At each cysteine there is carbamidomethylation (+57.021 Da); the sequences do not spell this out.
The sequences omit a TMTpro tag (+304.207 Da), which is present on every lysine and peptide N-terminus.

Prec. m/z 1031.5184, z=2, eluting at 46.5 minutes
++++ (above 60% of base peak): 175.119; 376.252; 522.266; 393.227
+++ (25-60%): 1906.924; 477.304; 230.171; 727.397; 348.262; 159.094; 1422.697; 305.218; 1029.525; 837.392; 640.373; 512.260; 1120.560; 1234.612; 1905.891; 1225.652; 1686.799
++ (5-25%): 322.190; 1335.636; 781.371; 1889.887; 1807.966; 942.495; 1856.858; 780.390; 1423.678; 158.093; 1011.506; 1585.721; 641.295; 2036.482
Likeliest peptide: ATYSTNSPVWEEAFR
ID confidence: 99%
PTMs: only the fixed ones
Share of listed intensity explained: 76%
Bonds covered: 12 of 14
Observed mass: 2061.022 Da
Order not fixed by the main ion series: P8-V9, W10-E11
Matched peaks: y1 at 175.119 | y2 at 322.190 | y3 at 393.227 | y4 at 522.266 | y6 at 837.392 | y9 at 1120.560 | y10 at 1234.612 | y11 at 1335.636 | y12 at 1422.697 | y13 at 1585.721 | y14 at 1686.799 | b1 at 376.252 | b2 at 477.304 | b3 at 640.373 | b4 at 727.397 | b6 at 942.495 | b7 at 1029.525 | b9 at 1225.652 | y1-NH3 at 158.093 | b7-H2O at 1011.506 | a1 at 348.262 | int PVWEE at 641.295 | Imm-W at 159.094 | intact tag at 305.218

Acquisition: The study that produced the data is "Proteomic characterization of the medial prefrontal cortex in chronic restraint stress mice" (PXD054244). The sample is from Mus musculus. Sample details: material: medial prefrontal cortex. The proteins had been digested by trypsin. The instrument was Orbitrap Fusion Lumos.